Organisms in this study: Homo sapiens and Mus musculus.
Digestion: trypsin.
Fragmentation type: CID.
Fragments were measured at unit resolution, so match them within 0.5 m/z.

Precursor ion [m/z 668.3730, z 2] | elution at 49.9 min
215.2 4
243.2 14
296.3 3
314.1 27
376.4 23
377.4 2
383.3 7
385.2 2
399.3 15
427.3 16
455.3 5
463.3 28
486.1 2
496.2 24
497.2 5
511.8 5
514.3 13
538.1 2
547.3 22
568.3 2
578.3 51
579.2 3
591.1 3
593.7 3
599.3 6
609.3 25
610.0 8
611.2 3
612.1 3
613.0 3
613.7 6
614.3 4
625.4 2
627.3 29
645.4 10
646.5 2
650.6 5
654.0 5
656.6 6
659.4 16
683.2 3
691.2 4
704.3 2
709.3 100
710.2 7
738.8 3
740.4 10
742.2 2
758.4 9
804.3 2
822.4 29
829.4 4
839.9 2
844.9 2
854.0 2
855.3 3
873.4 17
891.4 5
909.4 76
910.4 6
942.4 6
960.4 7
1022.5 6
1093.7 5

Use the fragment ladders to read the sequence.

Neutral precursor mass: 1334.731 Da, from m/z 668.3730 at charge 2+.

Reading the y ions from the C-terminus, with water plus a proton (19.018) as the start:
y1 376.4: +357.4 = K(+229.16)
y2 463.3: +86.9 = S
y3 578.3: +115.0 = D
y4 709.3: +131.0 = M
y5 822.4: +113.1 = L/I
y6 909.4: +87.0 = S
y7 1022.5: +113.1 = L/I
y8 1093.7: +71.2 = A
Gap between the last y ion and the whole peptide (MH+): 242.0 = a mass that would fit E + L/I, or N + Q

Beginning at a proton (1.007), read the b ions from the N-terminus:
b2 243.2: +242.2 = a mass that would fit E + L/I, or N + Q
b3 314.1: +70.9 = A
b4 427.3: +113.2 = L/I
b5 514.3: +87.0 = S
b6 627.3: +113.0 = L/I
b7 758.4: +131.1 = M
b8 873.4: +115.0 = D
b9 960.4: +87.0 = S
Remainder from the last b ion to MH+ minus water: 357.3 = K(+229.16)

These singly charged ions give only part of the sequence: <242.2>ALSLMDSK[TMT6plex]. I and L are not distinguished.

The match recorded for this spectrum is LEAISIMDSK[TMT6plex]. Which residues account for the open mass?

- LE: calculated 242.127, observed 242.2
The whole peptide comes to 1334.732 Da, against 1334.731 measured.

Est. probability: 0.99
Assignments:
mz,ion
376.4,y1
463.3,y2
578.3,y3
709.3,y4
822.4,y5
909.4,y6
455.3,y6^2
1022.5,y7
511.8,y7^2
1093.7,y8
547.3,y8^2
243.2,b2
314.1,b3
427.3,b4
514.3,b5
627.3,b6
758.4,b7
873.4,b8
960.4,b9
691.2,y4-H2O
891.4,y6-H2O
296.3,b3-H2O
496.2,b5-H2O
609.3,b6-H2O
740.4,b7-H2O
855.3,b8-H2O
942.4,b9-H2O
215.2,a2
399.3,a4
659.4,precursor-H2O^2
377.4,y1 13C
497.2,b5-H2O 13C
579.2,y3 13C
710.2,y4 13C
910.4,y6 13C